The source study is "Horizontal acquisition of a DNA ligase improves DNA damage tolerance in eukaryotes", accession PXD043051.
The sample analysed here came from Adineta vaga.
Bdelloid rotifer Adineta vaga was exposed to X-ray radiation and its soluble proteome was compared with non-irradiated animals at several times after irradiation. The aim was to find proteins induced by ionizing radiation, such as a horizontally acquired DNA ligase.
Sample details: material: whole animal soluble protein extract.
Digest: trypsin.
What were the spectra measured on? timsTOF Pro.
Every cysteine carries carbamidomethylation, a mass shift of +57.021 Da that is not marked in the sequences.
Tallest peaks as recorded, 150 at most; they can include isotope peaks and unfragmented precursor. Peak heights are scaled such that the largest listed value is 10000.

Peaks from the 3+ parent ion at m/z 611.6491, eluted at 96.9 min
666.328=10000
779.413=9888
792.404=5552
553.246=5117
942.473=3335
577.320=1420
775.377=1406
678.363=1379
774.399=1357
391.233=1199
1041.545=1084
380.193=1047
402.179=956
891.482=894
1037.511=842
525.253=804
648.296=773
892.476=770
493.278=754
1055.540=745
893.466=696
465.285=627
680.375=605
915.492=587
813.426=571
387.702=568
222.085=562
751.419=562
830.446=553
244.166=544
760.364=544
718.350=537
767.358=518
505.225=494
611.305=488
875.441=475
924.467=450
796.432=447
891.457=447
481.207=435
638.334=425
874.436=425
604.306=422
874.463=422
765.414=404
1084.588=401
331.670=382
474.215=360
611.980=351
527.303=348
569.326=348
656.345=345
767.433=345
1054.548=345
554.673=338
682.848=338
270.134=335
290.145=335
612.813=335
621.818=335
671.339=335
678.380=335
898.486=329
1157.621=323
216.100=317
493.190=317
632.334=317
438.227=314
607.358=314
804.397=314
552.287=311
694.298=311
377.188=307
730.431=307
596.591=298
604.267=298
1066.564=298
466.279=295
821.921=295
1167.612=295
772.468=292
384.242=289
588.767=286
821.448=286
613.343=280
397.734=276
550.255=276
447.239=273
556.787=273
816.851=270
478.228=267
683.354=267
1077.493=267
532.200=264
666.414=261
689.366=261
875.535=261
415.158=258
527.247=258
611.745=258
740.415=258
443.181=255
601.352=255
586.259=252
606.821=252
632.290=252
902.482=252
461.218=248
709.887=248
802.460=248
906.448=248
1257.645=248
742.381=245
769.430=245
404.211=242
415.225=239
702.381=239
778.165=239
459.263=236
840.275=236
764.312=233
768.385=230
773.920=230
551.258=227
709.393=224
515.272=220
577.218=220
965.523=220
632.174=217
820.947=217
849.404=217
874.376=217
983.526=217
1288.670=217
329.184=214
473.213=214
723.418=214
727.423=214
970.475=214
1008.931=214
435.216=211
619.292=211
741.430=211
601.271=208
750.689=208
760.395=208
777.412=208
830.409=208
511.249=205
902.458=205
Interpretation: (ac)-MLEHLIYVNTWFPK
Posterior probability: 99%
Molecular formula: C89H129N19O21S; Monoisotopic mass: 1831.9331 Da; Precursor mass error: -4.2 ppm
Peak annotations: 666.328 [b5]; 779.413 [b6]; 792.404 [y6]; 553.246 [b4]; 942.473 [b7]; 577.320 [y4]; 775.377 [y6-NH3]; 678.363 [y5]; 774.399 [y6-H2O]; 391.233 [y3]; 1041.545 [b8]; 380.193 [internal LEH]; 402.179 [internal NTW]; 891.482 [y7]; 1037.511 [y8-NH3]; 525.253 [a4]; 493.278 [internal LEHL]; 387.702 [y6-H2O^2]; 751.419 [a6]; 830.446 [y13^2]; 244.166 [y2]; 875.441 [y7-NH3 iso1]; 924.467 [b7-H2O]; 638.334 [a5]; 874.436 [y7-NH3]; 1054.548 [y8]; 216.100 [internal NT]; 632.334 [y10-NH3^2]; 1167.612 [y9]; 821.448 [y13-H2O^2]; 478.228 [internal YVNT]; 773.920 [y12^2]; 709.393 [y11^2]